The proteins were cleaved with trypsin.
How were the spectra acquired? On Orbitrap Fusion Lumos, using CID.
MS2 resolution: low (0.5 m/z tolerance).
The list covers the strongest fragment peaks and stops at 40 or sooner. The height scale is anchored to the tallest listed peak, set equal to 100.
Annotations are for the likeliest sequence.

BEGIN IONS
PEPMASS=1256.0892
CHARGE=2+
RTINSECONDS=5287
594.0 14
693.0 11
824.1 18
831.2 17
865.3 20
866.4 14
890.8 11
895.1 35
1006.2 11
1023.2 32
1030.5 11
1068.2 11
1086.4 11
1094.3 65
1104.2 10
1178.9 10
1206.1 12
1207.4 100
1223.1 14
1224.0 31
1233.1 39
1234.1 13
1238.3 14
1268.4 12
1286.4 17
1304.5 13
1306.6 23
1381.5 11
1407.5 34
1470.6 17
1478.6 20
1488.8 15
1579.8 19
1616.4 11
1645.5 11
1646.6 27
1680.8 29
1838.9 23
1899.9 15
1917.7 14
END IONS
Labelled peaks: {"y5": 594.0, "y6": 693.0, "y7": 824.1, "b9": 831.2, "y8": 895.1, "y20²⁺ or y9-NH3": 1006.2, "y9": 1023.2, "b12-H2O": 1086.4, "y10": 1094.3, "b12": 1104.2, "y11": 1207.4, "b14-H2O": 1286.4, "b14": 1304.5, "y12": 1306.6, "y13": 1407.5, "b16-H2O": 1470.6, "y14": 1478.6, "b16": 1488.8, "y15": 1579.8, "y16": 1680.8, "y18": 1838.9, "b20-H2O": 1899.9, "b20": 1917.7}
Match: TNDVAGDGTTTATVLAQAMVNEGM(ox)K
Certainty: 98%
Modifications: oxidation on M24; Chemical formula: C101H171N29O41S2; Theoretical neutral mass: 2510.1629 Da; Error: +0.4 ppm; Intensity explained: 67%; Measured neutral mass: 2510.164 Da